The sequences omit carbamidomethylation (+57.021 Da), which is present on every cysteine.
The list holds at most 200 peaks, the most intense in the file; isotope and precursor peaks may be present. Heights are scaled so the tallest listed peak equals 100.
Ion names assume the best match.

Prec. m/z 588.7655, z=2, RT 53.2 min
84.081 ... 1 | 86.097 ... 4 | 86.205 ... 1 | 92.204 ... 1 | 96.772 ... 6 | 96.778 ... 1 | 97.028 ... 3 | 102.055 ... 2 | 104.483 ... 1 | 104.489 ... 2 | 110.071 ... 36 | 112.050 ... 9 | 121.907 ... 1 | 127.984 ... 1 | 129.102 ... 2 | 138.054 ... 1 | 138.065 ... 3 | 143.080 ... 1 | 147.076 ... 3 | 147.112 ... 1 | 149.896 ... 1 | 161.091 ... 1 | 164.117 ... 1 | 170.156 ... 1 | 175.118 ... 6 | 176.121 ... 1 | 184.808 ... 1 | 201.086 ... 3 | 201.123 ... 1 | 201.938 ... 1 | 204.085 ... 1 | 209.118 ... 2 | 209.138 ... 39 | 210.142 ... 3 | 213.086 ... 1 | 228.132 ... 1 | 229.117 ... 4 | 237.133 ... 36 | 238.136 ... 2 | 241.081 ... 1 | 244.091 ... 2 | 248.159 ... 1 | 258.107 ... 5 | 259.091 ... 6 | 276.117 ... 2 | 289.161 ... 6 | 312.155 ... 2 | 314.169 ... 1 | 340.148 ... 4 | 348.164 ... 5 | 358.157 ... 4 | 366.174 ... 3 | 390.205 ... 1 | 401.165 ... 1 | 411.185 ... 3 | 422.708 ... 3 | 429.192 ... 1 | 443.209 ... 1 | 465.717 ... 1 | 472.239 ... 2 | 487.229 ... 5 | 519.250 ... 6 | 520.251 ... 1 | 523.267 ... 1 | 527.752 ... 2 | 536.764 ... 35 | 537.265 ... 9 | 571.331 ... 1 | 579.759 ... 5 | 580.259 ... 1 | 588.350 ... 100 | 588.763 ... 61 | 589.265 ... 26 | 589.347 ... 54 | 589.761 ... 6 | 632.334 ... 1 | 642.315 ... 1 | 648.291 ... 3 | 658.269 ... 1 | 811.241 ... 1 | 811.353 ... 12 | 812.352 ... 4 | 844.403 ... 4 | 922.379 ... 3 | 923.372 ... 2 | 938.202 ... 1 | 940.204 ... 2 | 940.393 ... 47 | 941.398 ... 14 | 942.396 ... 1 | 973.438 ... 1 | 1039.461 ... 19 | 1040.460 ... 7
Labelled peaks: [(102.055, "imm(E)"), (110.071, "imm(H)"), (175.118, "y1"), (176.121, "y1 M+1"), (201.123, "int(VE-CO)"), (209.138, "a2"), (210.142, "a2 M+1"), (229.117, "int(VE)"), (237.133, "b2"), (238.136, "b2 M+1"), (244.091, "int(EN)"), (289.161, "y2"), (348.164, "b3-H2O"), (366.174, "b3"), (519.250, "y4"), (520.251, "y4 M+1"), (579.759, "p-H2O²⁺"), (580.259, "p-H2O²⁺ M+1"), (588.763, "p²⁺"), (589.265, "p²⁺ M+1"), (589.761, "p²⁺ M+2"), (648.291, "y5"), (811.353, "y6"), (812.352, "y6 M+1"), (922.379, "y7-H2O"), (940.393, "y7"), (941.398, "y7 M+1"), (942.396, "y7 M+2"), (1039.461, "y8"), (1040.460, "y8 M+1")]
Putative peptide: HVEYETENR (0.99)
Modified residues: none
Calculated monoisotopic mass: 1175.5207 Da
Intensity explained: 54%
Backbone bonds with an ion: 7 of 8
Neutral mass: 1175.516 Da

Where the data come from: Proteolytic enzyme: trypsin. Acquisition details: instrument Q Exactive, fragmentation HCD.